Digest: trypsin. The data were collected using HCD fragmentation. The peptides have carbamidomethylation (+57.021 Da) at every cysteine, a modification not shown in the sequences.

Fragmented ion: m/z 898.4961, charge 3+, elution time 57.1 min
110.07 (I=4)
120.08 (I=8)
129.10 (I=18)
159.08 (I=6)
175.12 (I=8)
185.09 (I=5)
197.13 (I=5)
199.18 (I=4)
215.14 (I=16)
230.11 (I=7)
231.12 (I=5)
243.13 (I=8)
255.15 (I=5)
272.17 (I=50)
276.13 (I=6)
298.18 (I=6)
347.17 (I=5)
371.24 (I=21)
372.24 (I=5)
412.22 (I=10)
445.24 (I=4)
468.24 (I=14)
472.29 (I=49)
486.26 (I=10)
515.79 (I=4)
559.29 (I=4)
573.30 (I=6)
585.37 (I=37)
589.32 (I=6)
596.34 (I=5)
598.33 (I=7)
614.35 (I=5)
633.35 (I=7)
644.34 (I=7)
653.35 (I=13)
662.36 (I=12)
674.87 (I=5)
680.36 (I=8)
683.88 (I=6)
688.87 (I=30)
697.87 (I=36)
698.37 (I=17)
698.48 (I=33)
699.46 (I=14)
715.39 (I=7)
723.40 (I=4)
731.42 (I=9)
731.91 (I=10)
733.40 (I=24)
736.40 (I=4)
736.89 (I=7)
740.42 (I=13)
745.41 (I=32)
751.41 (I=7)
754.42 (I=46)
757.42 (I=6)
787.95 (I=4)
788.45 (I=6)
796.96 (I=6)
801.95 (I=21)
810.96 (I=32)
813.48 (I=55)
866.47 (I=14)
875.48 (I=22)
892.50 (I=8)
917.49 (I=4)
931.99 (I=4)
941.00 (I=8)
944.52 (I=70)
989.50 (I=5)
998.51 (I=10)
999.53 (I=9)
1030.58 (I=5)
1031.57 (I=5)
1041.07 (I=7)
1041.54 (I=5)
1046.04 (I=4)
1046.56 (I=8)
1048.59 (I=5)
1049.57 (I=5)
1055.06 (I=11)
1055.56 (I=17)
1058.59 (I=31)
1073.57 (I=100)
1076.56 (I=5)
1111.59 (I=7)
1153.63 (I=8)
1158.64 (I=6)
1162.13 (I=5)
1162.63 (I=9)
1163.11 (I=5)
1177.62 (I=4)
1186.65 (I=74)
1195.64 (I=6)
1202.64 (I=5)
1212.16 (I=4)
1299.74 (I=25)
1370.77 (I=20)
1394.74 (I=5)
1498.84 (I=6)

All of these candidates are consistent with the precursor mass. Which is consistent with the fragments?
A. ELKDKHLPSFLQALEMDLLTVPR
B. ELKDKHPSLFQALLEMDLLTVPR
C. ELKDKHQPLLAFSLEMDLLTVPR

B
Looking at matched b and y ions, we get 25 for A, 29 for B and 21 for C.

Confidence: near certain, 99%
What each peak is:
  175.12 y1
  272.17 y2
  371.24 y3
  472.29 y4
  585.37 y5
  813.48 y7
  944.52 y8
  1073.57 y9
  1186.65 y10
  1299.74 y11
  1370.77 y12
  1498.84 y13
  243.13 b2
  486.26 b4
  614.35 b5
  751.41 b6
  1195.64 b10
  598.33 b10^2
  662.36 b11^2
  1394.74 b12
  697.87 b12^2
  754.42 b13^2
  810.96 b14^2
  875.48 b15^2
  941.00 b16^2
  998.51 b17^2
  1055.06 b18^2
  1111.59 b19^2
  1162.13 b20^2
  255.15 y2-NH3
  1055.56 y9-H2O
  596.34 b5-H2O
  733.40 b6-H2O
  917.49 b8-H2O
  515.79 b9-H2O^2
  589.32 b10-H2O^2
  653.35 b11-H2O^2
  688.87 b12-H2O^2
  745.41 b13-H2O^2
  801.95 b14-H2O^2
  866.47 b15-H2O^2
  931.99 b16-H2O^2
  989.50 b17-H2O^2
  1046.04 b18-H2O^2
  1202.64 b21-H2O^2
  215.14 a2
  892.50 p-H2O^3
  185.09 PS internal
  197.13 VP internal
  276.13 FQ internal
  298.18 PSL internal
  347.17 FQA internal
  445.24 PSLF internal
  644.34 PSLFQA internal
  110.07 imm(H)
  120.08 imm(F)
  1162.63 b20^2 iso1